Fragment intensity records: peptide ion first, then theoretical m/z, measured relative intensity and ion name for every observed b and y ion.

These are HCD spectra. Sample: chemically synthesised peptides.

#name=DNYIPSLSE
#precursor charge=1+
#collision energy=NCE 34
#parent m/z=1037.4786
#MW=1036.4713
Ion m/z;rel. int.;ion
148.060;0.03;y1
230.077;1.00;b2
235.092;0.18;y2
348.177;0.12;y3
393.140;0.61;b3
435.209;0.05;y4
506.225;0.04;b4
532.261;0.77;y5
603.277;0.01;b5
645.345;0.03;y6
690.309;0.01;b6
803.393;0.01;b7
//

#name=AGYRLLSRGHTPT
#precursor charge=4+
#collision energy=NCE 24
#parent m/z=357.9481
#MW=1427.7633
Ion m/z;rel. int.;ion
120.066;0.03;y1
129.066;0.06;b2
217.118;0.64;y2
318.166;0.05;y3
371.209;0.14;b10(3+)
378.193;0.01;y7(2+)
379.888;0.02;y10(3+)
381.219;0.06;b7(2+)
404.891;0.08;b11(3+)
434.242;0.17;y11(3+)
434.735;0.01;y8(2+)
437.242;0.04;b12(3+)
453.249;1.00;y12(3+)
487.780;0.02;b9(2+)
491.277;0.01;y9(2+)
556.310;0.34;b10(2+)
561.314;0.01;b5
606.833;0.02;b11(2+)
//

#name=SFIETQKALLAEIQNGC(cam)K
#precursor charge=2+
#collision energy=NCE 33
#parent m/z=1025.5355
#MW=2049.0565
Ion m/z;rel. int.;ion
147.113;0.19;y1
235.108;0.78;b2
307.143;0.12;y2
348.192;0.47;b3
364.165;0.50;y3
477.234;0.38;b4
478.208;0.54;y4
578.282;0.23;b5
606.266;0.41;y5
706.341;0.11;b6
719.350;0.53;y6
787.422;0.12;y14(2+)
848.393;0.47;y7
851.943;0.10;y15(2+)
905.473;0.53;b8
908.485;0.10;y16(2+)
919.430;1.00;y8
1018.557;0.42;b9
1032.514;0.81;y9
1131.641;0.17;b10
1145.598;0.57;y10
1216.635;0.98;y11
1331.721;0.08;b12
1344.730;0.42;y12
1472.789;0.11;y13
1573.837;0.09;y14
//

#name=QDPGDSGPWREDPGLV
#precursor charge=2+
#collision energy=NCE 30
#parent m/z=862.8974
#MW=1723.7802
Ion m/z;rel. int.;ion
231.170;0.23;y2
244.093;0.36;b2
385.245;1.00;y4
741.355;0.76;y14(2+)
785.415;0.14;y7
804.358;0.17;b15(2+)
971.495;0.08;y8
1068.547;0.31;y9
1125.569;0.36;y10
1212.601;0.61;y11
1327.628;0.13;y12
1340.550;0.33;b12
1384.649;0.18;y13
1481.702;0.76;y14
//

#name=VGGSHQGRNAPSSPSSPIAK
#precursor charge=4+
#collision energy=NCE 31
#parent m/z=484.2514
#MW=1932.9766
Ion m/z;rel. int.;ion
147.113;0.19;y1
157.097;0.13;b2
214.647;0.12;y4(2+)
218.150;0.20;y2
258.163;0.03;y5(2+)
322.162;0.08;b10(3+)
331.234;0.06;y3
350.205;1.00;y7(2+)
383.523;0.03;b12(3+)
393.721;0.05;y8(2+)
428.287;0.38;y4
438.210;0.05;b5
447.220;0.10;b9(2+)
482.739;0.63;b10(2+)
485.764;0.04;y10(2+)
515.319;0.25;y5
531.265;0.12;b11(2+)
535.257;0.07;b17(3+)
566.268;0.46;b6
574.781;0.60;b12(2+)
593.303;0.08;y18(3+)
602.351;0.51;y6
612.310;0.61;y19(3+)
618.297;0.60;b13(2+)
684.865;0.09;y14(2+)
699.404;0.72;y7
710.340;0.06;b15(2+)
748.894;0.07;y15(2+)
786.436;0.06;y8
964.471;0.10;b10
//

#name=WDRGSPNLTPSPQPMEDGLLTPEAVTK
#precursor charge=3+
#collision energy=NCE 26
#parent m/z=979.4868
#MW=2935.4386
Ion m/z;rel. int.;ion
147.113;0.04;y1
248.160;0.10;y2
347.229;0.06;y3
407.186;0.03;b7(2+)
418.266;0.08;y4
458.215;0.02;b3
463.728;0.07;b8(2+)
514.251;0.12;b9(2+)
515.236;0.02;b4
562.778;0.04;b10(2+)
602.268;0.14;b5
606.294;0.04;b11(2+)
644.361;0.52;y6
654.820;0.03;b12(2+)
702.358;0.02;y13(2+)
718.849;0.13;b13(2+)
745.409;0.35;y7
750.884;0.55;y14(2+)
767.376;0.06;b14(2+)
813.364;0.12;b7
832.896;0.03;b15(2+)
858.493;0.33;y8
863.440;0.41;y16(2+)
897.417;0.05;b16(2+)
906.956;0.06;y17(2+)
926.448;0.31;b8
955.482;0.43;y18(2+)
971.577;0.05;y9
1006.006;0.16;y19(2+)
1027.496;1.00;b9
1039.984;0.05;b19(2+)
1096.526;0.03;b20(2+)
1143.626;0.16;y11
1147.050;0.02;b21(2+)
1168.096;0.03;y22(2+)
1211.580;0.41;b11
1272.668;0.16;y12
1403.709;0.04;y13
1436.692;0.40;b13
1500.761;0.52;y14
1725.873;0.04;y16
1812.905;0.02;y17
1909.958;0.04;y18
//

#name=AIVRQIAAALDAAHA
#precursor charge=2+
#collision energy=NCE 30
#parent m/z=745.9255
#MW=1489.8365
Ion m/z;rel. int.;ion
185.128;0.08;b2
227.114;1.00;y2
298.151;0.16;y3
369.188;0.19;y4
412.261;0.08;b8(2+)
440.298;0.05;b4
447.780;0.10;b9(2+)
484.215;0.08;y5
504.322;0.06;b10(2+)
561.835;0.17;b11(2+)
597.354;0.08;b12(2+)
632.872;0.04;b13(2+)
668.336;0.05;y7
681.441;0.08;b6
701.402;0.38;b14(2+)
710.407;0.18;y14(2+)
739.373;0.04;y8
752.478;0.07;b7
810.410;0.04;y9
823.515;0.14;b8
894.552;0.16;b9
1007.636;0.07;b10
1122.663;0.34;b11
1193.700;0.20;b12
1264.737;0.99;b13
//

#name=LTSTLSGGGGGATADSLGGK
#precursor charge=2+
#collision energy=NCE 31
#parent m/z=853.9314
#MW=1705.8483
Ion m/z;rel. int.;ion
147.113;0.07;y1
204.134;0.06;y2
215.139;0.26;b2
261.156;0.19;y3
302.171;0.08;b3
374.240;0.11;y4
403.219;0.14;b4
461.272;0.29;y5
516.303;0.07;b5
576.299;0.16;y6
596.284;0.05;y15(2+)
647.336;0.14;y7
652.826;0.05;y16(2+)
703.350;0.03;y17(2+)
748.384;0.24;y8
819.421;0.06;y9
831.421;0.05;b10
876.442;0.16;y10
933.464;0.19;y11
990.485;0.25;y12
1047.506;0.34;y13
1104.528;0.65;y14
1191.560;1.00;y15
1304.644;0.17;y16
1405.692;0.04;y17
1492.724;0.06;y18
//

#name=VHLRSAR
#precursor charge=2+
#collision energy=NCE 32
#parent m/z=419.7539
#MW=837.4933
Ion m/z;rel. int.;ion
175.119;1.00;y1
237.135;0.99;b2
301.690;0.18;y5(2+)
333.188;0.24;y3
350.219;0.11;b3
370.220;0.63;y6(2+)
593.352;0.07;b5
602.373;0.08;y5
664.389;0.12;b6
//

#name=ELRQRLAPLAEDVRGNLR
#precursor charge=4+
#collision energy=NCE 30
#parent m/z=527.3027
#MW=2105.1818
Ion m/z;rel. int.;ion
175.119;0.03;y1
243.134;0.01;b2
277.159;0.01;y7(3+)
288.203;0.01;y2
342.201;0.01;b5(2+)
357.722;0.47;y6(2+)
398.743;0.01;b6(2+)
399.235;0.01;b3
402.246;0.01;y3
413.898;0.01;y11(3+)
415.236;0.01;y7(2+)
434.262;0.01;b7(2+)
459.267;0.01;y4
475.272;0.01;y13(3+)
515.275;0.01;y9(2+)
527.306;1.00;y14(3+)
539.330;0.01;b9(2+)
549.981;0.01;b14(3+)
569.992;0.01;y15(3+)
571.817;0.01;y10(2+)
574.849;0.01;b10(2+)
607.003;0.01;b16(3+)
620.344;0.02;y11(2+)
639.370;0.01;b11(2+)
644.697;0.01;b17(3+)
655.862;0.01;y12(2+)
696.883;0.22;b12(2+)
712.404;0.06;y13(2+)
//

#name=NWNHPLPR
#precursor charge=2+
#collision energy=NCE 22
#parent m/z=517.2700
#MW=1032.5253
Ion m/z;rel. int.;ion
175.119;0.01;y1
272.172;0.22;y2
301.130;0.38;b2
310.187;0.08;y5(2+)
367.209;0.33;y6(2+)
415.172;0.11;b3
460.248;0.29;y7(2+)
482.309;1.00;y4
552.231;0.52;b4
619.367;0.47;y5
649.284;0.02;b5
733.410;0.51;y6
762.368;0.21;b6
//

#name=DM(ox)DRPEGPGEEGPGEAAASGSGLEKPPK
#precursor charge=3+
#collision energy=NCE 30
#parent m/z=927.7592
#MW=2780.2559
Ion m/z;rel. int.;ion
147.113;0.06;y1
244.166;0.18;y2
341.218;1.00;y3
469.313;0.19;y4
500.277;0.16;y10(2+)
534.198;0.22;b4
535.796;0.18;y11(2+)
550.719;0.09;b10(2+)
571.314;0.13;y12(2+)
606.833;0.09;y13(2+)
643.751;0.12;b12(2+)
692.278;0.08;b13(2+)
720.788;0.19;b14(2+)
748.391;0.37;y16(2+)
760.293;0.33;b6
768.461;0.19;y7
776.902;0.20;y17(2+)
817.315;0.18;b7
820.828;0.45;b16(2+)
855.493;0.10;y8
856.347;0.31;b17(2+)
891.865;0.16;b18(2+)
912.515;0.52;y9
971.389;0.10;b9
999.547;0.69;y10
1070.584;0.65;y11
1100.431;0.26;b10
1124.540;0.09;y24(2+)
1141.621;0.56;y12
1212.658;0.39;y13
1229.474;0.38;b11
1286.495;0.50;b12
1569.612;0.10;b15
//